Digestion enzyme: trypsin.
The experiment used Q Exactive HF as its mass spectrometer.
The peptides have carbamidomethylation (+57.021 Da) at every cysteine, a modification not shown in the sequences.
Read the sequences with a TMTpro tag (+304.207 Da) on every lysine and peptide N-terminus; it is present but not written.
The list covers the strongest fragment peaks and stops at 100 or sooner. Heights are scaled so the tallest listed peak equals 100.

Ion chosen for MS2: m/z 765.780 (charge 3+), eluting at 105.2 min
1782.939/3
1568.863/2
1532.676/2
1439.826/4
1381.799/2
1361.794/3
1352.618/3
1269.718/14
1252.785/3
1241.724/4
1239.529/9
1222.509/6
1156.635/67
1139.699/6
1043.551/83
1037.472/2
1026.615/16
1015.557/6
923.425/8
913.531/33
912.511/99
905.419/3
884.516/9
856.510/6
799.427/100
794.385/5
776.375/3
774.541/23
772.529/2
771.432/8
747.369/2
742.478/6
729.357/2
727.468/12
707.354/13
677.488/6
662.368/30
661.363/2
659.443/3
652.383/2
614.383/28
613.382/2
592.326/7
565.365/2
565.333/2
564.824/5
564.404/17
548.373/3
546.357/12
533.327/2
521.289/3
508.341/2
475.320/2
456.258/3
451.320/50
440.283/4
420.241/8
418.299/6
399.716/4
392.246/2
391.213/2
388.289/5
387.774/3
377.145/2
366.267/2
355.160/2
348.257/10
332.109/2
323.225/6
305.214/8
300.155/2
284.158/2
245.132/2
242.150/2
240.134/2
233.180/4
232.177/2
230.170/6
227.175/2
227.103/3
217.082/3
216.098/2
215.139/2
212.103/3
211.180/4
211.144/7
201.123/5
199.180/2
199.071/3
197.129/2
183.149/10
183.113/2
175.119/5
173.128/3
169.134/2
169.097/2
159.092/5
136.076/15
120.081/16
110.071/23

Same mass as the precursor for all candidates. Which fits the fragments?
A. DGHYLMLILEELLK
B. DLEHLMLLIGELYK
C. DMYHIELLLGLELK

Option B.

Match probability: 0.99
Explained peaks: y1 (451.320), y2 (614.383), y3 (727.468), y4 (856.510), y5 (913.531), y6 (1026.615), y7 (1139.699), y8 (1252.785), b1 (420.241), b2 (533.327), b3 (662.368), b4 (799.427), b5 (912.511), b6 (1043.551), b7 (1156.635), b8 (1269.718), b10 (1439.826), b11 (1568.863), b4-H2O^2 (391.213), a1 (392.246), a4 (771.432), a5 (884.516), a6 (1015.557), a8 (1241.724), internal LL-CO (199.180), internal LL (227.175), internal LM (245.132), internal IGE (300.155), H immonium (110.071), Y immonium (136.076), intact tag (305.214)